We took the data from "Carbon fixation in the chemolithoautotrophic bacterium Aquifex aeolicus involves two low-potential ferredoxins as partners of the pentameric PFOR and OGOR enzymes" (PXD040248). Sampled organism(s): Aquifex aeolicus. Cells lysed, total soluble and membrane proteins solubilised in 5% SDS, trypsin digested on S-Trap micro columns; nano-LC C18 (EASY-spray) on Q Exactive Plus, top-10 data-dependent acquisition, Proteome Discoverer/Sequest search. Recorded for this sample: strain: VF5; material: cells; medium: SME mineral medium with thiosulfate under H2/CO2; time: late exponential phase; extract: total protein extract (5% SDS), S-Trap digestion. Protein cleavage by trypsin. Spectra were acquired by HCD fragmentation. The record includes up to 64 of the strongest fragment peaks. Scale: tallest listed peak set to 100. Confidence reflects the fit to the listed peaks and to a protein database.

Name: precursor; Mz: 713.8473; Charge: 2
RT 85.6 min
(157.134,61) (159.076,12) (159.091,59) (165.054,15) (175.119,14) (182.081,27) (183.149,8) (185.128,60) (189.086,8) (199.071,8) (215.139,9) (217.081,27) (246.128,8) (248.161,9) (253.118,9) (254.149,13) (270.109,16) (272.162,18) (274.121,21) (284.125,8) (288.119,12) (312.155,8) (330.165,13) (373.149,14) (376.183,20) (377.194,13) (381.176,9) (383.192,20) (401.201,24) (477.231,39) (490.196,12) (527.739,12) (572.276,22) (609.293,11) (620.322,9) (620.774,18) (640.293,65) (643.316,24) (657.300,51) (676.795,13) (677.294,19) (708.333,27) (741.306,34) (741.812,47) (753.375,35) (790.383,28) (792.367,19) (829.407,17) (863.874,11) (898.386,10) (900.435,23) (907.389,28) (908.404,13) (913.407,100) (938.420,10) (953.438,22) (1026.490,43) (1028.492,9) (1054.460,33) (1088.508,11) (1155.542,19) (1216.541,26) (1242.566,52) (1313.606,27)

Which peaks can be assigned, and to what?
376.183 is y3, 477.231 is y4, 640.293 is y5, 753.375 is y6, 377.194 is y6²⁺, 913.407 is y7, 1026.490 is y8, 1155.542 is y9, 1242.566 is y10, 1313.606 is y11, 657.300 is y11²⁺, 185.128 is b2, 272.162 is b3, 401.201 is b4, 254.149 is b3-H2O, 383.192 is b4-H2O, 157.134 is a2, 159.076 is internal-AS, 189.086 is internal-SE-CO, 199.071 is internal-SE-H2O, 217.081 is internal-SE, 246.128 is internal-IC[Carbamidomethyl]-CO, 270.109 is internal-ASE-H2O, 274.121 is internal-IC[Carbamidomethyl], 288.119 is internal-ASE, 312.155 is internal-SEI-H2O, 330.165 is internal-SEI, 490.196 is internal-SEIC[Carbamidomethyl]

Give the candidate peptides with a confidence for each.
IASEIC[Carbamidomethyl]IYTNDK [0.99]

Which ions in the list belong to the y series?
y3, y4, y5, y6, y7, y8, y9, y10 and y11.

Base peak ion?
m/z 913.407 is assigned as y7, that is, the last 7 residues (CIYTNDK), charge 1+.